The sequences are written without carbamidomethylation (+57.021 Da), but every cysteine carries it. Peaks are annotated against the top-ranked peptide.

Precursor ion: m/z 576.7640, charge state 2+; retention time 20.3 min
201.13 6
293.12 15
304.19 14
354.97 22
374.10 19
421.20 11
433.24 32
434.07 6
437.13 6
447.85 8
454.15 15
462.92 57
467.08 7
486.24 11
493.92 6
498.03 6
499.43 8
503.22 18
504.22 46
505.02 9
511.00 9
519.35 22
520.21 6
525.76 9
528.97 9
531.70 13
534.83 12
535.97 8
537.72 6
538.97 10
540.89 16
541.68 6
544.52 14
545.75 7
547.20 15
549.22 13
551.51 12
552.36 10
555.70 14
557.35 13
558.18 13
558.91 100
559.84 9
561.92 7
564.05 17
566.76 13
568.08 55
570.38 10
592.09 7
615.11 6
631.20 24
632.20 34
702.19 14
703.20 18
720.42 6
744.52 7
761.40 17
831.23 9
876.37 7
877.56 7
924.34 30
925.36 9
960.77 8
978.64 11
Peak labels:
mz,ion
201.13,a2+
304.19,y2+
374.10,b3-H2O+
433.24,y3+
434.07,y3+ isotope
462.92,y7++
486.24,y4-H2O+
503.22,b4-H2O+
504.22,y4+
505.02,y4+ isotope
568.08,precursor-H2O++
631.20,b5-H2O+
632.20,y5+
703.20,b6-NH3+
720.42,b6+
761.40,y6+
924.34,y7+
925.36,y7+ isotope
Top candidate: EVYEQAEER [very high]
Mods: none
Precursor error: +3.4 ppm
Matched intensity: 42%
Bonds covered: 6 of 8
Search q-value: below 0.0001
Observed mass: 1151.513 Da
Residues the ladder does not order: E1-V2, E8-R9

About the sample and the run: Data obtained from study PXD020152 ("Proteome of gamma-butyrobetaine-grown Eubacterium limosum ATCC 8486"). The sample was sourced from Eubacterium limosum. Sample conditions: strain: ATCC 8486; genome: CP019962.1; material: cells; treatment: gamma-butyrobetaine as growth substrate; dose: 50 mM; medium: defined anaerobic low salt medium. The proteins had been digested by trypsin. Measured on Orbitrap Fusion. Fragment masses are of low resolution, good to about 0.5 m/z.